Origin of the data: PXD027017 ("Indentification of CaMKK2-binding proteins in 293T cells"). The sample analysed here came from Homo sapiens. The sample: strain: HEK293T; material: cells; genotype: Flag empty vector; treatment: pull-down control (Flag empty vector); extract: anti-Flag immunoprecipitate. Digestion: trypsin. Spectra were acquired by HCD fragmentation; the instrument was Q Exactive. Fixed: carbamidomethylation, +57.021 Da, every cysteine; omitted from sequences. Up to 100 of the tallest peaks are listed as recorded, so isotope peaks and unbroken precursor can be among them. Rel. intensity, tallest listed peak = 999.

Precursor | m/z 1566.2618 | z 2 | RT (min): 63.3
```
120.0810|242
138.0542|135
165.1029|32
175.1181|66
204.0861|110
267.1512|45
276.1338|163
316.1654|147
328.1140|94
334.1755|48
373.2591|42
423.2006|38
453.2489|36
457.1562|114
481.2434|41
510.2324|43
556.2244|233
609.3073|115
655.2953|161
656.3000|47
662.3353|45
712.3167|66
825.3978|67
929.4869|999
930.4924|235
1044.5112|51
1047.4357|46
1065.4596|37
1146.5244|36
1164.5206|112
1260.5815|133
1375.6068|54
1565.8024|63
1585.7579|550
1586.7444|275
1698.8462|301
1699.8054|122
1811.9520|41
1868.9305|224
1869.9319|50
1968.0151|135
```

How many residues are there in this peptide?
Residue count: 28.

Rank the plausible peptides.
{"VSFFQPDDEVVGILPLDSEDPGLCEVVR": 0.99}

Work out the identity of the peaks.
y8 929.4869 | y14 1585.7579 | y15 1698.8462 | imm F 120.0810 | y8 isotope 930.4924 | int PDDEV 556.2244 | y17 1868.9305 | int FQ 276.1338 | int PDDEVV 655.2953 | b3-H2O 316.1654 | y18 1968.0151 | y11 1260.5815 | b5 609.3073 | int PDDE 457.1562 | b10 1164.5206 | int PDD 328.1140 | y1 175.1181 | y12 1375.6068 | y9 1044.5112 | y17 isotope 1869.9319 | b3 334.1755 | int PDDEVV isotope 656.3000 | b9-H2O 1047.4357 | y5 662.3353 | int SFFQ 510.2324 | y3 373.2591 | y16 1811.9520 | b4 481.2434 | int FFQ 423.2006 | b9 1065.4596 | b10-H2O 1146.5244 | a4 453.2489

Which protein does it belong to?
Quinone oxidoreductase-like protein 1 (CRYZL1, O95825), residues 77 to 104.